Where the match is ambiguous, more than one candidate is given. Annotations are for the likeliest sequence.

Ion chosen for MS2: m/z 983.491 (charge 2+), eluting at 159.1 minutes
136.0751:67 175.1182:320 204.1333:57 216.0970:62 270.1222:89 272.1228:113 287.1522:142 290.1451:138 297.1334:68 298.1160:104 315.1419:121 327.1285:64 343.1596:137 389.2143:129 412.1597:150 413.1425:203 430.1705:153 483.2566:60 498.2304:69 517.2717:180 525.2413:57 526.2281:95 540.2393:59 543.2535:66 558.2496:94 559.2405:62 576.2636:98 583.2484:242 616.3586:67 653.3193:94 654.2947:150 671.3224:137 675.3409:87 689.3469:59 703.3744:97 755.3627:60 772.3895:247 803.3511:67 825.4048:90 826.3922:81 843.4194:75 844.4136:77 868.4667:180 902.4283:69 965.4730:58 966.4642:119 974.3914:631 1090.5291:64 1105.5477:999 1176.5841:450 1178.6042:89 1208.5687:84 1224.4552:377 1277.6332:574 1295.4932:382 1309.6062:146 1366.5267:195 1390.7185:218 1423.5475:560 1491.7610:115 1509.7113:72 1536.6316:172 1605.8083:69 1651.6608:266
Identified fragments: y1 +K[+57.0215] (204.1333), y5 (616.3586), y9 (1105.5477), y10 +A (1176.5841), y11 +T (1277.6332), y12 +L (1390.7185), y13 +T (1491.7610), y14 +N (1605.8083), b6 (576.2636), b7 +L (689.3469), b3-H2O (272.1228), b4-H2O (343.1596), b6-H2O (558.2496), b8-H2O (772.3895), b9-H2O (843.4194), imm. Y (136.0751)
Candidate sequences:
* STTANTLTAPYNDLEAVK[+57.0215] (confidence 30%)
* STTANTLTAPYNDLE[+57.0215]AVK (confidence 10%)
Positional isomers that this scan does not fully resolve.
Measured neutral mass: 1964.967 Da

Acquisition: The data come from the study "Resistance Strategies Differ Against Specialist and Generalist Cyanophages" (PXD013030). The proteins were cleaved with trypsin. MS instrument: Q Exactive | fragmentation: HCD.